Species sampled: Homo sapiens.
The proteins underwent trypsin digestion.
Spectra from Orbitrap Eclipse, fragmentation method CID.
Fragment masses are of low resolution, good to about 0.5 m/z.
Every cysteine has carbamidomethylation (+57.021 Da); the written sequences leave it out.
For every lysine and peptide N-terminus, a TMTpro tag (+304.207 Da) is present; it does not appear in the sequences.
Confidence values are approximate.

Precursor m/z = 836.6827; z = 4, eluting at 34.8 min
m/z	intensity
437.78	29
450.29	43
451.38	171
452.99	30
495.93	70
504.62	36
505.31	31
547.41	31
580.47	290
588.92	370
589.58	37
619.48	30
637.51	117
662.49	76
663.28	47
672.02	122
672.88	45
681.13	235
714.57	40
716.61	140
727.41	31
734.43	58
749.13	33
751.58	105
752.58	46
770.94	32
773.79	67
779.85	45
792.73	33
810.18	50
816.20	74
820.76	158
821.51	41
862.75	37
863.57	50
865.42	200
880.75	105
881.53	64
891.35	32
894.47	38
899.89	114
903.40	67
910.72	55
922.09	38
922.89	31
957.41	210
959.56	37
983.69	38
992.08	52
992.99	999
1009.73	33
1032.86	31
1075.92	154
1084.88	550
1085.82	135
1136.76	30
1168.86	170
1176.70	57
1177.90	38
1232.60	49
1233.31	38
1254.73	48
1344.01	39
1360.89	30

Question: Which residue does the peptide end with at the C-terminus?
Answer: Residue: lysine (K).

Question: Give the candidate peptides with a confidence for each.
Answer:
* TKTDDQENVSADAPSPAQENGEK | 99%

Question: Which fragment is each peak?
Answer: 451.38: y1; 580.47: y2; 588.92: y8^2; 619.48: y3-18; 637.51: y3; 681.13: y10^2; 716.61: y11^2; 751.58: y4; 752.58: y4 isotope; 820.76: b9^2; 863.57: y5-17; 880.75: y5; 899.89: b11^2; 957.41: b12^2; 959.56: y16^2; 992.99: b13^2; 1075.92: b15-18^2; 1084.88: b15^2; 1168.86: b17^2; 1176.70: y8; 1177.90: y8 isotope; 1360.89: y10

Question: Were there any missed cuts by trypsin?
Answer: Missed cleavage count: 1; located after K2.

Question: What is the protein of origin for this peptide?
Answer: Nuclear prelamin A recognition factor (NARF, Q9UHQ1), residues 15 to 37.